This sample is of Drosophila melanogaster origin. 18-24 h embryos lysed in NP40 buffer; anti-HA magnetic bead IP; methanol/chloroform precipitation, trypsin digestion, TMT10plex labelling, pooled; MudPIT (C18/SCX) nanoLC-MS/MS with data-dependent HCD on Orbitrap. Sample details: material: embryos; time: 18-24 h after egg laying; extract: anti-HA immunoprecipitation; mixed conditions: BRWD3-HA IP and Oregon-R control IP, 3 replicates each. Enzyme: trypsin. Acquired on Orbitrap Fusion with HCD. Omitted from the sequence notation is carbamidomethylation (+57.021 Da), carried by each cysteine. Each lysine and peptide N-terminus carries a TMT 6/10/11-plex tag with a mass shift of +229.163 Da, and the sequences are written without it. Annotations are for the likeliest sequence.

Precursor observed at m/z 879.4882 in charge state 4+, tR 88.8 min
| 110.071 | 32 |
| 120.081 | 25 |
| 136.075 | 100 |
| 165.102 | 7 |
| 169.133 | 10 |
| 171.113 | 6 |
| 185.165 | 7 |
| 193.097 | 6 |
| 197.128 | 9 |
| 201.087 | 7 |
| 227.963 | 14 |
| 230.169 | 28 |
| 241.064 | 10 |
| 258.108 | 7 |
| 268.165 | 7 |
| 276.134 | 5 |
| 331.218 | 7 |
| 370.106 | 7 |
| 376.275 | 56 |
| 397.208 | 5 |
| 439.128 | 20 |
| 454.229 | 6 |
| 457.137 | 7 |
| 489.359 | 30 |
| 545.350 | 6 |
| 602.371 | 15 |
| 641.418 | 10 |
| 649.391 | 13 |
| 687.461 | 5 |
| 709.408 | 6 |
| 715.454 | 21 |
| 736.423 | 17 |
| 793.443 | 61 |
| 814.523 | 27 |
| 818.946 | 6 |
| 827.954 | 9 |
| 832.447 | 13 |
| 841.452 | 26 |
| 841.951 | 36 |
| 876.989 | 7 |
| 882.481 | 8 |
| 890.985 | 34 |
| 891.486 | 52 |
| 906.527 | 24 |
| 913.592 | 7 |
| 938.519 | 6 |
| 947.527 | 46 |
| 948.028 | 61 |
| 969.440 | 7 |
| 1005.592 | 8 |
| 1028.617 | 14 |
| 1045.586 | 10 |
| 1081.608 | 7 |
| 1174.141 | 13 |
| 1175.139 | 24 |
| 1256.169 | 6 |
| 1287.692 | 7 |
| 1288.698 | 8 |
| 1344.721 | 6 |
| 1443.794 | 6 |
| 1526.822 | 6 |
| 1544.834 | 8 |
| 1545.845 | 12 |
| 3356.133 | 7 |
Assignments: 376.275: y1; 489.359: y2; 649.391: y3; 736.423: y4; 793.443: y5; 906.527: y6; 1005.592: y7; 331.218: b1; 545.350: b3; 602.371: b4; 715.454: b5; 814.523: b6; 913.592: b7; 1028.617: b8; 1287.692: b11; 1344.721: b12; 1443.794: b13; 1544.834: b14; 841.452: b15^2+; 890.985: b16^2+; 947.527: b17^2+; 1045.586: b19^2+; 1174.141: b22^2+; 1526.822: b14-H2O; 832.447: b15-H2O^2+; 938.519: b17-H2O^2+; 687.461: a5; 169.133: int(PV-CO); 171.113: int(GI); 197.128: int(PV); 201.087: int(AE); 258.108: int(AEG); 268.165: int(PVA); 397.208: int(PVAE); 454.229: int(PVAEG); 110.071: immonium H; 136.075: immonium Y; 230.169: tag ion; 841.951: b15^2+ iso1; 891.486: b16^2+ iso1; 948.028: b17^2+ iso1; 1288.698: b11 iso1; 1545.845: b14 iso1
Assignment: TLTGIVVDSGDGVTHVIPVAEGYVIGSCIK (very strong, 99%)
Molecular formula: C151[13C]8H262N36[15N]2O48S
Mass error: +2.2 ppm
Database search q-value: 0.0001
Source protein: Actin-related protein 3 (Arp3, P32392)
Protein positions: 162-191